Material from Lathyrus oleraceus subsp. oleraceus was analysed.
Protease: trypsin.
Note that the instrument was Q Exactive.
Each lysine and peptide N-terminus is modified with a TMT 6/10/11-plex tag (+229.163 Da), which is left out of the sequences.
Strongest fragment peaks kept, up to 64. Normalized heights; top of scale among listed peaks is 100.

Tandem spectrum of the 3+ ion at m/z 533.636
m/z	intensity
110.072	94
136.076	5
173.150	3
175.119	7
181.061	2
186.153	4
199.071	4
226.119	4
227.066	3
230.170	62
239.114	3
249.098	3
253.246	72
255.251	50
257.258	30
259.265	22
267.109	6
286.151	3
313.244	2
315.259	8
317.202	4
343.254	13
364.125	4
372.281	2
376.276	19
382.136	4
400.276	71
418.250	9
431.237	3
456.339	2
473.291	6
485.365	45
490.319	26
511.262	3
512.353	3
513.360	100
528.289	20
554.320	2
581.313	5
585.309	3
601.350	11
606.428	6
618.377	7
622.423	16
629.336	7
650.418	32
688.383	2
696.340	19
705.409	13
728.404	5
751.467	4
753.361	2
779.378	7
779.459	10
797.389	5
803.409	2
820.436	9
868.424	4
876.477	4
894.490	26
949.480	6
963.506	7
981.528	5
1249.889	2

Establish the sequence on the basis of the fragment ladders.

For the precursor at m/z 533.636 in charge state 3+, the neutral mass is 1597.886 Da.

y ions in order from the C-terminus, measured from water plus a proton (19.018):
y1 376.276: +357.258 = K(+229.16)
y2 490.319: +114.043 = N
y3 618.377: +128.058 = Q
y4 705.409: +87.032 = S
y5 820.436: +115.027 = D
y6 949.480: +129.044 = E
From the end of the y ladder to the whole peptide (MH+): 649.41 = a stretch of undetermined residues

b series, reading in from the N-terminus, initial value a proton (1.007):
b1 343.254: +342.247 = L/I with the terminal +229.16
b2 400.276: +57.022 = G
b3 513.360: +113.084 = L/I
b4 650.418: +137.058 = H
b5 779.459: +129.041 = E
b6 894.490: +115.031 = D
b7 981.528: +87.038 = S
Going from the last b ion to the whole peptide (MH+ minus water): 599.35 = a stretch of undetermined residues

Answer: the peptide is LGIHEDSQNK, with calculated mass 1597.883 Da. Telling L from I takes more than these masses.

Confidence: 0.99
Fragment assignments: {"513.36": "b3", "110.07": "imm H", "400.28": "b2", "230.17": "tag ion", "485.37": "a3", "650.42": "b4", "490.32": "y2", "894.49": "b6", "376.28": "y1", "622.42": "a4", "343.25": "b1", "705.41": "y4", "601.35": "y3-17", "779.46": "b5", "820.44": "y5", "315.26": "a1", "963.51": "b7-18", "618.38": "y3", "473.29": "y2-17", "267.11": "int. HE", "949.48": "y6", "981.53": "b7", "364.13": "int. HED-18", "876.48": "b6-18", "382.14": "int. HED", "751.47": "a5", "249.10": "int. HE-18", "239.11": "int. HE-28", "372.28": "a2", "803.41": "y5-17", "688.38": "y4-17"}